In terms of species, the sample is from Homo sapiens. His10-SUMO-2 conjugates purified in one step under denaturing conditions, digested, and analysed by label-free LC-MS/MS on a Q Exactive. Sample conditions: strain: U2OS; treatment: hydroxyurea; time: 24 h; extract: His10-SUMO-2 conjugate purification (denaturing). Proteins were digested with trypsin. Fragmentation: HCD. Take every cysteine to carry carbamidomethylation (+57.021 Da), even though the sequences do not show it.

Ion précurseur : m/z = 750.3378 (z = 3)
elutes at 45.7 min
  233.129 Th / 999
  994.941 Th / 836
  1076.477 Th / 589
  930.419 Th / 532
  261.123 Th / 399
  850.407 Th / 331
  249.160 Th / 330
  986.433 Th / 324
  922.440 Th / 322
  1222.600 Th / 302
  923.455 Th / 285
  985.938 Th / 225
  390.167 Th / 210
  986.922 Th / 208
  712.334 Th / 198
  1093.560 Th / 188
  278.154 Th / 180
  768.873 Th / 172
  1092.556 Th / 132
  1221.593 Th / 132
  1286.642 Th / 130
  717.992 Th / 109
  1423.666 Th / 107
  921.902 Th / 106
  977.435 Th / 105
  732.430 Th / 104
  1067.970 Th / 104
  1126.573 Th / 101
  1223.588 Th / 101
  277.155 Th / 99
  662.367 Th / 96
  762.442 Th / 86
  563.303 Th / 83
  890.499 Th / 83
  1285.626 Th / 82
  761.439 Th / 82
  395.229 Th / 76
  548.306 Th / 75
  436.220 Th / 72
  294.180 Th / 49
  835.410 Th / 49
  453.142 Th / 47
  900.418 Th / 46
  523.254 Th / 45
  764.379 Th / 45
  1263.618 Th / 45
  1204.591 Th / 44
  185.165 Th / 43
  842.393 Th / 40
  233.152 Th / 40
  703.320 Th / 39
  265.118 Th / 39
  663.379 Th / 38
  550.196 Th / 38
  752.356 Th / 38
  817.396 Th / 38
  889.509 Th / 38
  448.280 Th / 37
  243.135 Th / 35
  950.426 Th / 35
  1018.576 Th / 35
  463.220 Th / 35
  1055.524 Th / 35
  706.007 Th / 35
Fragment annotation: 233.13 a(2), 249.16 internal YI-CO, 261.12 b(2), 277.16 internal YI, 278.15 y(2), 390.17 b(3), 436.22 y(4), 453.14 internal YEC, 523.25 y(5), 550.20 b(4), 703.32 y(12)-H2O 2+, 712.33 y(12) 2+, 752.36 y(7), 768.87 y(13) 2+, 850.41 y(14) 2+, 921.90 y(15)-NH3 2+, 930.42 y(15) 2+, 977.44 b(16)-H2O 2+, 985.94 y(16)-H2O 2+, 986.43 b(16) 2+, 994.94 y(16) 2+, 1055.52 y(9), 1067.97 y(17)-NH3 2+, 1076.48 y(17) 2+, 1126.57 y(10), 1263.62 y(11), 1423.67 y(12)
First choice: PYECYICHARFTQSGTMK
Probability: 0.99
PTMs: only the fixed ones
Elemental formula: C97H145N27O29S3
Precursor mass error: +2.3 ppm
Organism: Homo sapiens
Measured neutral mass: 2247.992 Da
Stretches of unproven order: R10-F11, T12-Q13, G15-T16, M17-K18